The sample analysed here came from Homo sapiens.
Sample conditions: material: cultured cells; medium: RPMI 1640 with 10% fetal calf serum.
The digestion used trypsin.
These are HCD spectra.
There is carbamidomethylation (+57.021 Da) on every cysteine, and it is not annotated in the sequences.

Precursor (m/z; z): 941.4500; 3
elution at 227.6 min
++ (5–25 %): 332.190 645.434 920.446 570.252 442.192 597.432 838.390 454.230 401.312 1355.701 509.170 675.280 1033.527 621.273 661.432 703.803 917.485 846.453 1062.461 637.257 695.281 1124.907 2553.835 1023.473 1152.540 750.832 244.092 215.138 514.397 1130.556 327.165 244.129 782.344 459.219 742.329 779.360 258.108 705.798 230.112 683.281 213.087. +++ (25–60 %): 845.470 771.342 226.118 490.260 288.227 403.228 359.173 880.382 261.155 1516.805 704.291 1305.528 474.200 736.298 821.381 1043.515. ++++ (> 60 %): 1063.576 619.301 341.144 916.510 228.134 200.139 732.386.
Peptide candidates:
* NLMDFDPQTDQPDQLFALLESAANK picked at isotope +1 (confidence 90%)
Modifications: none
Molecular formula: C123H189N31O43S
Monoisotopic mass: 2820.3276 Da
Share of listed intensity explained: 67%
Bond coverage: 16 of 24
Protein: Midasin (MDN1, Q9NU22)
Taxon: Homo sapiens
Identified fragments: y10 1063.576; y6 619.301; int. DPQ 341.144; y9 916.510; b2 228.134; a2 200.139; y7 732.386; y8 845.470; int. PQ 226.118; y5 490.260; y4 403.228; b3 359.173; y2 261.155; y14 1516.805; b11 1305.528; b4 474.200; b6 736.298; y19++ 1043.515; y3 332.190; int. PQTDQ 570.252; int. DPQT 442.192; int. PDQL 454.230; int. MDFD 509.170; b5 621.273; b9 1062.461; int. DQ 244.092; int. PQT 327.165; y2-NH3 244.129; int. QT 230.112; int. DP 213.087